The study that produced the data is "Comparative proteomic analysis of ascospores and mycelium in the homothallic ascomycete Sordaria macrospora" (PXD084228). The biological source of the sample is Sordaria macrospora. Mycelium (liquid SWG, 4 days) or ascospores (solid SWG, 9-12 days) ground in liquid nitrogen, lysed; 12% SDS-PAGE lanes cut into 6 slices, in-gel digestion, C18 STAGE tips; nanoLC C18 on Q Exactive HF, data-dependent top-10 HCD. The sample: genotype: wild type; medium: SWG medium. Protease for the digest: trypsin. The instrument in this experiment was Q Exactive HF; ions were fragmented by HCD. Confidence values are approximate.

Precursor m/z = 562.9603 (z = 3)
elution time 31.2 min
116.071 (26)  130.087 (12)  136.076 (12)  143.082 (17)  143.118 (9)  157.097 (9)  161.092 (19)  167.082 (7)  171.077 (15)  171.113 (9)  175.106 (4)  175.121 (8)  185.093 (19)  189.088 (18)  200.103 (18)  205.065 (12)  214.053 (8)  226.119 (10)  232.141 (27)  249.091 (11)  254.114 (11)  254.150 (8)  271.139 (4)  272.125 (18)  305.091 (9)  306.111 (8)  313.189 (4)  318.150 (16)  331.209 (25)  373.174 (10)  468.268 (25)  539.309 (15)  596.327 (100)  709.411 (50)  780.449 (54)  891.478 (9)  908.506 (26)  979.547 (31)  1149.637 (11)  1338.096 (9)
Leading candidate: STTTM[+15.9949]GLAQALGAHVGR - very strong
PTMs: oxidation on M5
Share of listed intensity explained: 77%
Cleavages seen: 11 of 16
Source protein: C-1-tetrahydrofolate synthase, cytoplasmic (SMACR_06300, A0A8S9A023)
Taxon: Sordaria macrospora
Measured neutral mass: 1685.859 Da
Peak labels: {"internal GL-CO": 143.118, "internal VG": 157.097, "a2": 161.092, "b2-H2O": 171.077, "internal GL": 171.113, "y1": 175.121, "b2": 189.088, "internal AQ": 200.103, "internal M[+15.9949]G": 205.065, "y2": 232.141, "internal TM[+15.9949]": 249.091, "internal AQA": 271.139, "b3-H2O": 272.125, "internal TM[+15.9949]G": 306.111, "internal LAQ": 313.189, "internal M[+15.9949]GL": 318.150, "y3": 331.209, "b4-H2O": 373.174, "y4": 468.268, "y5": 539.309, "y6": 596.327, "y7": 709.411, "y8": 780.449, "y9-NH3": 891.478, "y9": 908.506, "y10": 979.547}